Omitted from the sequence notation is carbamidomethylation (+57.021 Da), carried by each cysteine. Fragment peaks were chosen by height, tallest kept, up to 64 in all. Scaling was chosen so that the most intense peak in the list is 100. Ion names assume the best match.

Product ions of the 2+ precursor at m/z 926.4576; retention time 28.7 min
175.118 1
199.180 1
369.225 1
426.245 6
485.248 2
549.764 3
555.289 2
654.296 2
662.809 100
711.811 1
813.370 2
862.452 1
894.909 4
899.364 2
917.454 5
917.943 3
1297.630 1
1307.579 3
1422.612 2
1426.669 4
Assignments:
y1 175.118
y3 369.225
y4 426.245
y5 555.289
y8^2 485.248
y9^2 549.764
y11^2 662.809
y14^2 813.370
b11 1297.630
b12 1426.669
y11-17 1307.579
y11-17^2 654.296
y12-17 1422.612
y12-17^2 711.811
a2 199.180
p-18^2 917.454
p-17^2 917.943
Candidate peptides:
1. ILSVDPEEEREEGPPR - firm, 99%
Modifications: none | Chemical formula: C78H126N22O30 | Calculated monoisotopic mass: 1850.9010 Da | Intensity explained: 95% | Cleavages seen: 8 of 15 | Residues the ladder does not order: S3-D5, P6-E7, E9-E11

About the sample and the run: Recorded for this sample: run type: standard. The spectra were recorded with HCD fragmentation. The sample consists of synthetic peptides.